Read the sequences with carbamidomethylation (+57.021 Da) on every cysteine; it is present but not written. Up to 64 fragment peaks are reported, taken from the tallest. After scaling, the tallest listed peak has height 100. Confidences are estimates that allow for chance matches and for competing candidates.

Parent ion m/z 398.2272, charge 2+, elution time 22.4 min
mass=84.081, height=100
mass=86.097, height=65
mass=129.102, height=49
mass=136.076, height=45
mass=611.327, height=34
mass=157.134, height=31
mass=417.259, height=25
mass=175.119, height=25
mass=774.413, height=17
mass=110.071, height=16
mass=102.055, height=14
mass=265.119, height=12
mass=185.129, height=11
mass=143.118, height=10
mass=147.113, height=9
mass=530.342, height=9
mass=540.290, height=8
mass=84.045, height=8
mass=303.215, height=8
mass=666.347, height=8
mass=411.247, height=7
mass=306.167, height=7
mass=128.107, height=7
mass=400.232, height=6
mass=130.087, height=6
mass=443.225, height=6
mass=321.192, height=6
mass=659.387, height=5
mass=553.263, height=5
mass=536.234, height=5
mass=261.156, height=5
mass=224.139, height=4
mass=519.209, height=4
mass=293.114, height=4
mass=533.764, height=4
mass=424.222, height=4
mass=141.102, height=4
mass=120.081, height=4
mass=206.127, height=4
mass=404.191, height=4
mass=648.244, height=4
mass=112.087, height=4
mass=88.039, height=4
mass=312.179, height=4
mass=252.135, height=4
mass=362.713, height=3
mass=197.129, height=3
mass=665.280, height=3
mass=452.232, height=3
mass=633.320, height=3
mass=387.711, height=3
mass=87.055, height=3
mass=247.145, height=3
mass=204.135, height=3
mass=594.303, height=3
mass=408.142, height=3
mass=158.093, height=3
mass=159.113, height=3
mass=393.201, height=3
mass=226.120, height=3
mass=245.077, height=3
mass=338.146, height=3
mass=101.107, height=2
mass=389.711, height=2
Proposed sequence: ALAEHVR, probability 0.98
PTMs: none
Calculated mass: 794.4399 Da
Precursor mass error: -0.0 ppm
Bonds covered: 5 of 6
Observed mass: 794.440 Da
Order taken from the database: H5-V6
Explained peaks:
imm. E-H2O: 84.045
imm. L/I: 86.097
imm. E: 102.055
imm. H: 110.071
imm. R-NH3: 112.087
a2: 157.134
y1-NH3: 158.093
y1: 175.119
b2: 185.129
y5^2: 306.167
int AEH: 338.146
y6^2: 362.713
precursor-NH3^2: 389.711
y3: 411.247
y4: 540.290
y5-NH3: 594.303
y5: 611.327
Looks chimeric with: KYEDEINKR (3+, m/z 398.88): y2 303.215, y3 417.259, y4 530.342, b4 536.234, y5 659.387, b5 665.280, y6 774.413

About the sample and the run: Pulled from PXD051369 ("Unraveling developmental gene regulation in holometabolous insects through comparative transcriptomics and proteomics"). Source species: Bombyx mori. Recorded for this sample: material: whole animal; time: pupa, day 3 post-pupation; stage: pupa. Enzyme used for proteolysis: trypsin. Mass spectrometer: Orbitrap Exploris 480. Fragmentation method: HCD.